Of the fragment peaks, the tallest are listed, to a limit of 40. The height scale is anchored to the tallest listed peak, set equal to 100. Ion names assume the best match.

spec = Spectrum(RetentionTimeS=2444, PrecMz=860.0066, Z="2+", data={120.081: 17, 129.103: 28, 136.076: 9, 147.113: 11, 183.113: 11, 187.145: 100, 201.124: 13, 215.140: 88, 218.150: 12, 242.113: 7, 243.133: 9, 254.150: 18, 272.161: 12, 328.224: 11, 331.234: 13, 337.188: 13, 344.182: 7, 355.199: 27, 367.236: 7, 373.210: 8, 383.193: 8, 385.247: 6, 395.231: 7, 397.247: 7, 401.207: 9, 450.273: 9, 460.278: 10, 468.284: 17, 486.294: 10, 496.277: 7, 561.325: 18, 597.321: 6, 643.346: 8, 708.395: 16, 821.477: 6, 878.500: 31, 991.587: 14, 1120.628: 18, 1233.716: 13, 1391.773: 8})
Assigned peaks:
imm(F)	120.081
y_1-18	129.103
y_1	147.113
a_2	187.145
y_2-17	201.124
b_2	215.140
y_2	218.150
internal IE	243.133
internal LSA-18	254.150
internal LSA	272.161
b_3	328.224
y_3	331.234
internal TEL	344.182
internal LLSA	385.247
b_4-18	397.247
internal SAIE	401.207
y_4	460.278
b_5-18	468.284
b_5	486.294
y_5	561.325
y_6	708.395
y_7	821.477
y_8	878.500
y_9	991.587
y_10	1120.628
y_11	1233.716
y_13	1391.773
Likeliest peptide: TLLSAIELGLFTELAK
Estimated probability: 0.99
Other contenders: none close
Mods: none | Formula: C80H135N17O24 | Theoretical neutral mass: 1717.9866 Da | Mass error: +7.0 ppm | Bonds covered: 13 of 15 | From protein: Tetracenomycin polyketide synthesis 8-O-methyl transferase TcmO (tcmO, A0A0K2GC41) | Protein positions: 23-38 | Measured neutral mass: 1717.999 Da

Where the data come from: Source species: Nitrospira moscoviensis. Deep discovery proteomics of the nitrite-oxidizing bacterium Nitrospira moscoviensis grown on nitrite in a membrane bioreactor, to confirm expression of a genome-scale metabolic model. A soluble/whole-cell protein digest was split into 8 high pH reversed-phase fractions, and a membrane protein fraction was digested with five protease schemes; each was injected in duplicate. Experimental condition: strain: M-1; genome: NZ_CP011801.1; material: cells; medium: NOB mineral salts medium with nitrite; setting: membrane bioreactor, steady state; extract: membrane protein fraction (DDM solubilised). The digest was prepared with trypsin. Instrument = Q Exactive.